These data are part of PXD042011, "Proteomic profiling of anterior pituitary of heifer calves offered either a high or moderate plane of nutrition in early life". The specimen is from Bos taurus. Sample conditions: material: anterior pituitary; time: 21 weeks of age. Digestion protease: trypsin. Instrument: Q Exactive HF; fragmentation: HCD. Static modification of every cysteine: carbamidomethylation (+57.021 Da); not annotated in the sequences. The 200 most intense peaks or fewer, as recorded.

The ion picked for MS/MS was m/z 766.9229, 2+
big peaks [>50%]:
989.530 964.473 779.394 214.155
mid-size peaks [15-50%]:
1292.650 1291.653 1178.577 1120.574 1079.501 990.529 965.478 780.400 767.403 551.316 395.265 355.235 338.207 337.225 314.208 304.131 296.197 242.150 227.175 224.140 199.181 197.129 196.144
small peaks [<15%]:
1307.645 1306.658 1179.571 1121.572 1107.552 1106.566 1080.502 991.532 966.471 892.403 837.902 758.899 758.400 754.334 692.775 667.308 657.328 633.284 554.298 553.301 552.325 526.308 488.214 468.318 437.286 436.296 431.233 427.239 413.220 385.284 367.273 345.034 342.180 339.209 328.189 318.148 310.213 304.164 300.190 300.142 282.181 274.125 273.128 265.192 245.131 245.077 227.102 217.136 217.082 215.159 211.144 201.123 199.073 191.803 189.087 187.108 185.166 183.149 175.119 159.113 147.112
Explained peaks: y1 +K (147.112) | y5 (553.301) | y7 +PE (779.394) | y9 +PI (989.530) | y10 +M (1120.574) | y12 +SV (1306.658) | b2 +LL (227.175) | b3 +S (314.208) | b3-H2O (296.197) | b4-H2O (395.265) | b5-H2O (526.308) | a2 (199.181) | precursor-NH3++ (758.400) | internal LSV-H2O (282.181) | internal LSV (300.190) | internal SVM (318.148) | internal LSVM (431.233) | internal PEGYSV (633.284) | internal PIPEGY (657.328) | precursor-NH3++ iso1 (758.899) | y7 iso1 (780.400) | y9 iso1 (990.529) | y9 iso2 (991.532) | y10 iso1 (1121.572)
Assignment: LLSVMPIPEGYSVK
Chance of being right: 0.99
Mods: none
Formula: C71H117N15O20S
Monoisotopic mass: 1531.8320 Da
Share of listed intensity explained: 39%
Bond coverage: 7 of 13
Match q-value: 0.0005
Taxon: Bos taurus
Stretches of unproven order: P6-I7, P8-E9, G10-V13
Further peaks fit a co-eluting peptide: QIIVDPLSFSEER, charge 2, m/z 766.90; its peaks: y1 (175.119) | b2 (242.150) | y2 (304.164) | b3 (355.235) | y5 (667.308) | y6 (754.334) | y8 (964.473) | y9 (1079.501) | y11 (1291.653)